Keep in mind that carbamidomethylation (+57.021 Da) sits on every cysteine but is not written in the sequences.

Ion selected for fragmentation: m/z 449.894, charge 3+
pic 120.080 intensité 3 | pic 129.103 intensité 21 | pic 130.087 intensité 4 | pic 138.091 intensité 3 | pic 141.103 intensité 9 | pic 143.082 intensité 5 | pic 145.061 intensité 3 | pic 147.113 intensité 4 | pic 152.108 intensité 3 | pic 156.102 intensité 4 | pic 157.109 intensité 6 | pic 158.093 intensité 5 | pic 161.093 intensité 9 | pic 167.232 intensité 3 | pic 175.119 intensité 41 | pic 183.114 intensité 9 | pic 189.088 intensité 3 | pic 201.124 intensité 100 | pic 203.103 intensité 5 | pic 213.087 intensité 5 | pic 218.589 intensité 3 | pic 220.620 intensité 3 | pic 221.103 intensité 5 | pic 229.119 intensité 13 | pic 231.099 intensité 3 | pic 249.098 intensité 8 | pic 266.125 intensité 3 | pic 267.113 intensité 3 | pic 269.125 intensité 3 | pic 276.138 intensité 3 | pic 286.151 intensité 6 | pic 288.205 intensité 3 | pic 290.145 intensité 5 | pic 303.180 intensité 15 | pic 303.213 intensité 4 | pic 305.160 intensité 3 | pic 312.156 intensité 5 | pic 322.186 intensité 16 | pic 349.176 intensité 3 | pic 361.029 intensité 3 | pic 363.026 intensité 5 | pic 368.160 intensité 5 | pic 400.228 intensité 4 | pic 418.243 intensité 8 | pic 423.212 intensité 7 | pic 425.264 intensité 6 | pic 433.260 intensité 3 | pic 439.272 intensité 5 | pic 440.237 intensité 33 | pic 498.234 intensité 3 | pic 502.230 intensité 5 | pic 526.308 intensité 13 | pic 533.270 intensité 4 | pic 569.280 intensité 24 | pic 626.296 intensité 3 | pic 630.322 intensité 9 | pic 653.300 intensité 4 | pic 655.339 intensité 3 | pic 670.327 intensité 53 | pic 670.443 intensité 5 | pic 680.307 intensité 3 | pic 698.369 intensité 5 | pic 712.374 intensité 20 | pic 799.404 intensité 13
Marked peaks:
147.11 y1+
303.21 y2+
152.11 y2++
418.24 y3+
533.27 y4+
630.32 y5+
129.10 y1-H2O+
130.09 y1-NH3+
400.23 y3-H2O+
439.27 b4-H2O+
Call: KLNTM[Oxidation]NPDDRK
How sure: 90%
Other contenders: -
Chemical formula: C54H94N18O20S | Monoisotopic mass: 1346.6612 Da | Bonds covered: 5 of 10 | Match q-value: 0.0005 | Source protein: Probable Fe(2+)-trafficking protein (PMI0325, B4EUQ7) | Observed mass: 1346.660 Da | Order not shown by the fragments: K1-N6

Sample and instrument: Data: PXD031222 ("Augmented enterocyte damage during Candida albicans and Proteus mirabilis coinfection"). The study's record names Candida albicans and Proteus mirabilis HI4320. The peptides come from proteins digested with trypsin. MS used: Q Exactive HF.